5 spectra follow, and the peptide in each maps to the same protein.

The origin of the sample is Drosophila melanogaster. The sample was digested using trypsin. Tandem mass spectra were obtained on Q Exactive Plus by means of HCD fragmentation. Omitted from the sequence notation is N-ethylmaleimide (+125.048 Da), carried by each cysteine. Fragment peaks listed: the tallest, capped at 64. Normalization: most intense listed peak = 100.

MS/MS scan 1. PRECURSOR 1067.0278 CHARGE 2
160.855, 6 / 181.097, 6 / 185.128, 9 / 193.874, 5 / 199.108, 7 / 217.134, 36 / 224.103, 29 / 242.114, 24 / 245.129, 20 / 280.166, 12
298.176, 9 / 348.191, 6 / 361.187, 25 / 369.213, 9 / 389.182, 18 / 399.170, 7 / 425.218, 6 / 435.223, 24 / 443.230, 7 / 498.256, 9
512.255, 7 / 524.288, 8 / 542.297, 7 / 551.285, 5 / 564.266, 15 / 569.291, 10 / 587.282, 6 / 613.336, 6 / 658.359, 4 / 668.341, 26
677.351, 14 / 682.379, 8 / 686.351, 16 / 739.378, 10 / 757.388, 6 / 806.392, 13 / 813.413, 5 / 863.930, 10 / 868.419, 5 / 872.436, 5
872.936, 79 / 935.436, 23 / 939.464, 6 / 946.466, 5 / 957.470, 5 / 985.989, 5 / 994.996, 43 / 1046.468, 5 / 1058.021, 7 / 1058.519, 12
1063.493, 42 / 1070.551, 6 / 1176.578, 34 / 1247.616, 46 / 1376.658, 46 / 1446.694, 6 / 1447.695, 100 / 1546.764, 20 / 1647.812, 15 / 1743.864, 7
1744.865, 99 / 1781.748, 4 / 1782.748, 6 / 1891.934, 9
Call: GSPFPTVAEAIQEELESYR[+10.0083]
Estimated confidence: very high, 99%
Alternative assignments: n/a
Ions assigned:
185.13	y_1
348.19	y_2
435.22	y_3
564.27	y_4
677.35	y_5
806.39	y_6
935.44	y_7
1063.49	y_8
1176.58	y_9
1247.62	y_10
1376.66	y_11
1447.70	y_12
1546.76	y_13
1647.81	y_14
1744.87	y_15
872.94	y_15²⁺
1891.93	y_16
946.47	y_16²⁺
995.00	y_17²⁺
242.11	b_3
389.18	b_4
587.28	b_6
686.35	b_7
757.39	b_8
957.47	b_10
1070.55	b_11
1046.47	y_8-NH3
863.93	y_15-H2O²⁺
985.99	y_17-H2O²⁺
224.10	b_3-H2O
668.34	b_7-H2O
739.38	b_8-H2O
868.42	b_9-H2O
939.46	b_10-H2O
361.19	a_4
658.36	a_7
1058.02	p-H2O²⁺
1058.52	p-NH3²⁺
181.10	PT-H2O internal
199.11	PT internal
217.13	PF-CO internal
245.13	PF internal
280.17	PTV-H2O internal
298.18	PTV internal
369.21	PTVA internal
443.23	PFPT internal
498.26	PTVAE internal
542.30	PFPTV internal
569.29	PTVAEA internal
613.34	PFPTVA internal

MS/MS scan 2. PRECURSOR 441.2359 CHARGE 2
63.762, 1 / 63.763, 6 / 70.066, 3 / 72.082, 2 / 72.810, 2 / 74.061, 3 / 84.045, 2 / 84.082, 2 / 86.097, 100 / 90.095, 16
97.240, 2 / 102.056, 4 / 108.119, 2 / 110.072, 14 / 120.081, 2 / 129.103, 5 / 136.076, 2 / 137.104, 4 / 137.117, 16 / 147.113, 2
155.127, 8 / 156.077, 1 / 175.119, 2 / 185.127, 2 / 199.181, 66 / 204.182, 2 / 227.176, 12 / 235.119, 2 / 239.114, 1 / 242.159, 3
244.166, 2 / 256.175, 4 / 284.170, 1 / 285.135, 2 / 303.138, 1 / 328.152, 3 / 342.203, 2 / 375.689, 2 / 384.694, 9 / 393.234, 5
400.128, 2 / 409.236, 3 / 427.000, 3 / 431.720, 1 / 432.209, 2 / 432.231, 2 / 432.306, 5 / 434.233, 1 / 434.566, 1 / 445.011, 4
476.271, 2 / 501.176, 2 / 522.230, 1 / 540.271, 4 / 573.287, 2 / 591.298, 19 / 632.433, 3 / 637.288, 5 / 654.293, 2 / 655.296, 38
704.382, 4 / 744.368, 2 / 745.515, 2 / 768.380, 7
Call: LIDM[+15.9949]HTK[+8.0142]
Estimated confidence: very high, 99%
Alternative assignments: n/a
Ions assigned:
155.13	y_1
256.18	y_2
393.23	y_3
540.27	y_4
655.30	y_5
328.15	y_5²⁺
768.38	y_6
384.69	y_6²⁺
227.18	b_2
342.20	b_3
137.12	y_1-H2O
476.27	y_4-CH4SO
591.30	y_5-CH4SO
637.29	y_5-H2O
704.38	y_6-CH4SO
375.69	y_6-H2O²⁺
199.18	a_2
409.24	p-CH4SO²⁺
432.23	p-H2O²⁺
239.11	HT internal
400.13	DM[+15.9949]H internal
501.18	DM[+15.9949]HT internal
74.06	imm T
86.10	imm L/I
110.07	imm H

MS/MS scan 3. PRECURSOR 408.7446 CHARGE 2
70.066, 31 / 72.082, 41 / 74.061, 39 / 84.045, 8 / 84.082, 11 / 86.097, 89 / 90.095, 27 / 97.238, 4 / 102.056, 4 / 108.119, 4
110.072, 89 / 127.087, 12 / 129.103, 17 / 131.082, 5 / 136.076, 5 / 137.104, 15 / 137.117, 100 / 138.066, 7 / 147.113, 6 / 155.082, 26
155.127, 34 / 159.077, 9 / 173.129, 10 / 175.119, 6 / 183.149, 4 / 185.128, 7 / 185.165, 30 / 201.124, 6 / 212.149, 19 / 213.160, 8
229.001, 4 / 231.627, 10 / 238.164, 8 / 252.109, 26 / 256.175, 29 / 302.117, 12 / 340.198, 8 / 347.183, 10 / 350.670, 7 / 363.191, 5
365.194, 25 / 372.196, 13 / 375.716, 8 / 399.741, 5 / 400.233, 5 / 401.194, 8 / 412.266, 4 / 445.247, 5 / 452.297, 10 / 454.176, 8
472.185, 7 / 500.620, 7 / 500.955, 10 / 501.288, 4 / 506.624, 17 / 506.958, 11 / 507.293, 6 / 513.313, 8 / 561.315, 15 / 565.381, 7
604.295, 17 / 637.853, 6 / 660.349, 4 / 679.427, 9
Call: HNLPVTK[+8.0142]
Estimated confidence: very high, 99%
Alternative assignments: n/a
Ions assigned:
155.13	y_1
256.18	y_2
452.30	y_4
565.38	y_5
679.43	y_6
252.11	b_2
365.19	b_3
231.63	b_4²⁺
561.32	b_5
137.12	y_1-H2O
238.16	y_2-H2O
347.18	b_3-H2O
399.74	p-H2O²⁺
400.23	p-NH3²⁺
173.13	VT-CO internal
201.12	VT internal
70.07	imm P
72.08	imm V
74.06	imm T
86.10	imm L/I
110.07	imm H

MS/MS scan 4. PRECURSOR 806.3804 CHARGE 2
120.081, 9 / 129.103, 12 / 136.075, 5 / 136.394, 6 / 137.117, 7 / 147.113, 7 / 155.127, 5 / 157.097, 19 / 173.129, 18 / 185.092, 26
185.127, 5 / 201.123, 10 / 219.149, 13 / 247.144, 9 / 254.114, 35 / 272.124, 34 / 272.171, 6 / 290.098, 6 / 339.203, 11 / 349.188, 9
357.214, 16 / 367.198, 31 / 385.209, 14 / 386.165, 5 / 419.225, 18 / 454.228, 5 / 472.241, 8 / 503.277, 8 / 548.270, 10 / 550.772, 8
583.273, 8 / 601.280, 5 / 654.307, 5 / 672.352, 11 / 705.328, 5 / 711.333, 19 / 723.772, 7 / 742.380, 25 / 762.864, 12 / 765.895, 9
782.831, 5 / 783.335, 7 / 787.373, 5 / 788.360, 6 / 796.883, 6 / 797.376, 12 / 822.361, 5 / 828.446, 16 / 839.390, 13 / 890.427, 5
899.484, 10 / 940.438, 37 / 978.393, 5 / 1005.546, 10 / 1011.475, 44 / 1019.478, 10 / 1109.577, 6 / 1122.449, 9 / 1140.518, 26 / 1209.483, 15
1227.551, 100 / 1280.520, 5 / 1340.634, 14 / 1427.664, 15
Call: SPSISQ[+0.9840]ATQYEGGGTK
Estimated confidence: very high, 99%
Alternative assignments: n/a
Ions assigned:
147.11	y_1
419.23	y_5
548.27	y_6
711.33	y_7
839.39	y_8
940.44	y_9
1011.48	y_10
1140.52	y_11
1227.55	y_12
1340.63	y_13
1427.66	y_14
762.86	y_15²⁺
185.09	b_2
272.12	b_3
385.21	b_4
472.24	b_5
601.28	b_6
129.10	y_1-H2O
822.36	y_8-NH3
705.33	y_14-H2O²⁺
254.11	b_3-H2O
367.20	b_4-H2O
454.23	b_5-H2O
583.27	b_6-H2O
654.31	b_7-H2O
157.10	a_2
357.21	a_4
797.38	p-H2O²⁺
173.13	SI-CO internal
201.12	SI internal
136.08	imm Y

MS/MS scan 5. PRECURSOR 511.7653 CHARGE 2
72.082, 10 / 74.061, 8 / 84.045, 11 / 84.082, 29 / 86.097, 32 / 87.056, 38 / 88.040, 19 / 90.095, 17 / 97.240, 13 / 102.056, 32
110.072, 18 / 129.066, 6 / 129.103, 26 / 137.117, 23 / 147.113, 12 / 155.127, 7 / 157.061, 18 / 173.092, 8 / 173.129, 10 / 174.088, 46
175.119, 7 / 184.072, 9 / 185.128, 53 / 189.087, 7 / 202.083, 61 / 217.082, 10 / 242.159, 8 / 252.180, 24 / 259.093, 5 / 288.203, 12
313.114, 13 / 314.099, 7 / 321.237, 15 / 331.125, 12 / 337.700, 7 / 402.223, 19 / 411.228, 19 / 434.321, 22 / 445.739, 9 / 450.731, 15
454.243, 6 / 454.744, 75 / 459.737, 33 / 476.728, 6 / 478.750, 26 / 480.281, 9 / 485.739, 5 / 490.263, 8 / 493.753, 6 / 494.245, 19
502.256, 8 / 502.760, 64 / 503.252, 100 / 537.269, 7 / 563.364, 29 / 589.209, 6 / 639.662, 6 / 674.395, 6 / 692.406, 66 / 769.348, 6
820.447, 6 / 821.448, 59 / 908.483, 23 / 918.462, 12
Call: NSEEEIK[+8.0142]R[+10.0083]
Estimated confidence: very high, 99%
Alternative assignments: n/a
Ions assigned:
185.13	y_1
321.24	y_2
434.32	y_3
563.36	y_4
692.41	y_5
821.45	y_6
411.23	y_6²⁺
908.48	y_7
454.74	y_7²⁺
202.08	b_2
331.13	b_3
589.21	b_5
674.40	y_5-H2O
337.70	y_5-H2O²⁺
402.22	y_6-H2O²⁺
445.74	y_7-H2O²⁺
184.07	b_2-H2O
313.11	b_3-H2O
314.10	b_3-NH3
87.06	a_1
174.09	a_2
502.76	p-H2O²⁺
503.25	p-NH3²⁺
189.09	SE-CO internal
217.08	SE internal
259.09	EE internal
84.05	imm E-H2O
86.10	imm L/I
102.06	imm E

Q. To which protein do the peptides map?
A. Protein sly1 homolog (Slh, Q24179).

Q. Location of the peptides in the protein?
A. GSPFPTVAEAIQEELESYR (315-333), NSEEEIKR (334-341), LIDMHTK (382-388), SPSISQATQYEGGGTK (486-501), HNLPVTK (529-535).

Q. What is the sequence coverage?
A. 57 of 639 residues (9%).